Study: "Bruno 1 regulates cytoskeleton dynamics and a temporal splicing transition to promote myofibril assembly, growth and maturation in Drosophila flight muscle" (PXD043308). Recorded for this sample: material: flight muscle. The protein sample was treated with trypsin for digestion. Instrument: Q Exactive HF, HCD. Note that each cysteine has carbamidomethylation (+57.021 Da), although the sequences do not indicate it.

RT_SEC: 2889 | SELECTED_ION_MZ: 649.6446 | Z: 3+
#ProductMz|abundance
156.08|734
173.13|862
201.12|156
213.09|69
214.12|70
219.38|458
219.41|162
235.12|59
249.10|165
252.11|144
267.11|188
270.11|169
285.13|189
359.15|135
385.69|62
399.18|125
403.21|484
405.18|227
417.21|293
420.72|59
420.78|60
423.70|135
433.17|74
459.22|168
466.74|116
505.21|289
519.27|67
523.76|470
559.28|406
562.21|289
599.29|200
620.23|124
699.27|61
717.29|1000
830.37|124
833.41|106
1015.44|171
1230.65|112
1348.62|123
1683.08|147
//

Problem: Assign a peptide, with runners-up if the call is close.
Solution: SLFHNPHVNALPDGYEH 99%

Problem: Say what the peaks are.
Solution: 156.08 y1; 505.21 y4; 620.23 y5; 717.29 y6; 359.15 y6^2; 830.37 y7; 1015.44 y9; 1348.62 y12; 201.12 b2; 599.29 b5; 833.41 b7; 417.21 b7^2; 466.74 b8^2; 523.76 b9^2; 559.28 b10^2; 1230.65 b11; 267.11 y2-H2O; 699.27 y6-H2O; 173.13 a2; 213.09 PD internal; 214.12 VN internal; 235.12 PH internal; 252.11 HN internal; 270.11 PDG internal; 399.18 FHN internal; 433.17 PDGY internal; 519.27 PHVNA internal; 562.21 PDGYE internal

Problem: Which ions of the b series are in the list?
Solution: b2, b5, b7, b8, b9, b10 and b11.

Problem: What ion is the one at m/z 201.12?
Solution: That's b2 at m/z 201.12, in other words the first 2 residues (SL), charge 1+.